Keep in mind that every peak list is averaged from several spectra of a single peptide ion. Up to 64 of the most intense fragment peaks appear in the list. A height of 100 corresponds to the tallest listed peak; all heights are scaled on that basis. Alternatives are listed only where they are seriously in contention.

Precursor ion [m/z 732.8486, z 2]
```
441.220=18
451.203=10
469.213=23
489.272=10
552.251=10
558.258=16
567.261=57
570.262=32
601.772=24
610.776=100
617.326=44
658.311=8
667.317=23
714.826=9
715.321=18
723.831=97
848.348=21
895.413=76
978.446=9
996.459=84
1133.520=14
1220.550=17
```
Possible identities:
  MLSHTYDQSLGGR - 99%
Chemical formula: C61H97N19O21S
Calculated mass: 1463.6827 Da
Matched intensity: 96%
Backbone bonds with an ion: 7 of 12
Stretches of unproven order: Y6-D7, S9-R13
Peak annotations:
m/z 489.272: y5+
m/z 617.326: y6+
m/z 895.413: y8+
m/z 996.459: y9+
m/z 1133.520: y10+
m/z 567.261: y10++
m/z 1220.550: y11+
m/z 610.776: y11++
m/z 667.317: y12++
m/z 469.213: b4+
m/z 570.262: b5+
m/z 848.348: b7+
m/z 978.446: y9-H2O+
m/z 558.258: y10-H2O++
m/z 601.772: y11-H2O++
m/z 658.311: y12-H2O++
m/z 451.203: b4-H2O+
m/z 552.251: b5-H2O+
m/z 441.220: a4+
m/z 723.831: prec-H2O++

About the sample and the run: Origin (species): Zea mays. Fragmentation was carried out by CID.